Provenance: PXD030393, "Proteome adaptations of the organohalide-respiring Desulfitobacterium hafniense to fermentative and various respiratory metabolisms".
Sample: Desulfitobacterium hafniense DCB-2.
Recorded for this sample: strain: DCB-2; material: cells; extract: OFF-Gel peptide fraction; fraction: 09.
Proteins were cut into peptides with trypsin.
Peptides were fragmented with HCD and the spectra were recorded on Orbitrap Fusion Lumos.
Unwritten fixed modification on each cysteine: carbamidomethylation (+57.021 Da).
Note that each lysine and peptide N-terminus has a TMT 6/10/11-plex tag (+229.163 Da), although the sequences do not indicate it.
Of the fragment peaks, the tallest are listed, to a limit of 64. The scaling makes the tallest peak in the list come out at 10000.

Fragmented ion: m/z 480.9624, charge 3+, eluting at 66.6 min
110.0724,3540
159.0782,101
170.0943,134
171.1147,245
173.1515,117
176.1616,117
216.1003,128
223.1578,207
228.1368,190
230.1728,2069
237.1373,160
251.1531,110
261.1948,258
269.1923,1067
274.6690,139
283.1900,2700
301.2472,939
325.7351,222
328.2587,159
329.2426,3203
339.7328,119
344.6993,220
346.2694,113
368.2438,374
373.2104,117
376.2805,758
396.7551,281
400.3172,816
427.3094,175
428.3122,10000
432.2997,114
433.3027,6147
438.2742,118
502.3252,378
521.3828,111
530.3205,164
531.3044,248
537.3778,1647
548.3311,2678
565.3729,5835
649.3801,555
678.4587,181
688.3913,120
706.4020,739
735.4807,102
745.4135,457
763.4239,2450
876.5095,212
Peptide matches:
1. VVHIGGTN(deam)GK	very high, 99%
Precursor error: +10.5 ppm | Intensity explained: 94% | Bonds covered: 9 of 9 | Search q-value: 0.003 | Protein match: tetrahydrofolate synthase (Dhaf_4360, B8FVG3) | Taxon: Desulfitobacterium hafniense | Order not fixed by the main ion series: none
Interpreted peaks:
* 110.0724 = H immonium
* 159.0782 = internal GT
* 171.1147 = internal IG
* 216.1003 = internal GGT
* 223.1578 = internal HI-CO
* 228.1368 = internal IGG
* 230.1728 = intact tag
* 237.1373 = internal VH
* 251.1531 = internal HI
* 274.6690 = y3 2+
* 283.1900 = b3 2+
* 301.2472 = a1
* 329.2426 = b1
* 339.7328 = b4 2+
* 344.6993 = y5-H2O 2+
* 368.2438 = b5 2+
* 373.2104 = y6-H2O 2+
* 376.2805 = y1
* 396.7551 = b6 2+
* 400.3172 = a2
* 428.3122 = b2
* 433.3027 = y2
* 438.2742 = b7-H2O 2+
* 530.3205 = y3-H2O
* 531.3044 = y3-NH3
* 537.3778 = a3
* 548.3311 = y3
* 565.3729 = b3
* 649.3801 = y4
* 678.4587 = b4
* 688.3913 = y5-H2O
* 706.4020 = y5
* 735.4807 = b5
* 745.4135 = y6-H2O
* 763.4239 = y6
* 876.5095 = y7